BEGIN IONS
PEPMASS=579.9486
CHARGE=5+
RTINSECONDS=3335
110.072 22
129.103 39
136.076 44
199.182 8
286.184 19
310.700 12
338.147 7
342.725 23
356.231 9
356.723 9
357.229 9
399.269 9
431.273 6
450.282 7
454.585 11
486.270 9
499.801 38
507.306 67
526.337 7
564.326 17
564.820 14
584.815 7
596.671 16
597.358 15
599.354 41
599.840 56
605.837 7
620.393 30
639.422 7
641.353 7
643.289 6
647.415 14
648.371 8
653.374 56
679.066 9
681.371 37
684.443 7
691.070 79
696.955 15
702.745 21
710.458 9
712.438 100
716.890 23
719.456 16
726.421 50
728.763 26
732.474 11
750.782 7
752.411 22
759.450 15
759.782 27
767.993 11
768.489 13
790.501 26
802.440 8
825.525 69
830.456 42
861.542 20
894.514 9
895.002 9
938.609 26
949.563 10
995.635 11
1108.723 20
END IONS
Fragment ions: 450.282: y3 +FRK; 507.306: y4 +G; 620.393: y5 +L; 310.700: y5 2+; 719.456: y6 +V; 790.501: y7 +A; 861.542: y8 +A; 431.273: y8 2+; 499.801: y9 2+ +H; 564.326: y10 2+ +E; 599.840: y11 2+ +A; 681.371: y12 2+ +Y; 454.585: y12 3+; 716.890: y13 2+ +A; 752.411: y14 2+ +A; 830.456: y16 2+ +GV; 894.514: y17 2+ +K; 596.671: y17 3+; 653.374: y19 3+ +GL; 691.070: y20 3+ +I; 728.763: y21 3+ +I; 357.229: b3 +SLR; 486.270: b4 +E; 599.354: b5 +L; 712.438: b6 +L; 356.723: b6 2+; 825.525: b7 +I; 938.609: b8 +I; 995.635: b9 +G; 1108.723: b10 +L; 647.415: b12 2+ +KG; 696.955: b13 2+ +V; 732.474: b14 2+ +A; 767.993: b15 2+ +A; 949.563: b18 2+ +YAE; 679.066: b19 3+ +H; 702.745: b20 3+ +A; 726.421: b21 3+ +A; 759.450: b22 3+ +V; 129.103: y1-H2O; 684.443: a6; 338.147: int(AEH); 356.231: int(GLKG); 110.072: imm H; 136.076: imm Y; 759.782: b22 3+ 13C; 768.489: b15 2+ 13C
Likeliest peptide: SLRELLIIGLKGVAAYAEHAAVLGFRK [confident]
Chemical formula: C134H223N37O34
Calculated mass: 2894.6858 Da
Mass error: +7.2 ppm
Cleavages seen: 22 of 26
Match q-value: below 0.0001
Protein: Hydroxylamine reductase (hcp, P31101)
Neutral mass: 2894.707 Da
Stretches of unproven order: S1-R3, F25-K27

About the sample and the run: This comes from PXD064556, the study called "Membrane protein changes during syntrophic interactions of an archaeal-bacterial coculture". The study's record names Nitratidesulfovibrio vulgaris str. Hildenborough and Methanococcus maripaludis S2. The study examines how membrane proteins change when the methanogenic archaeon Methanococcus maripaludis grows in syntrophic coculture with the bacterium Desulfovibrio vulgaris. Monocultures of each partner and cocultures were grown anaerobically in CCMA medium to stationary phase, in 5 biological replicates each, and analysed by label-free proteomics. The sample: material: whole cells; medium: CCMA medium, anaerobic, 37 °C; time: stationary phase. The peptides come from proteins digested with trypsin. How were the spectra acquired? On Orbitrap Exploris 480, using HCD.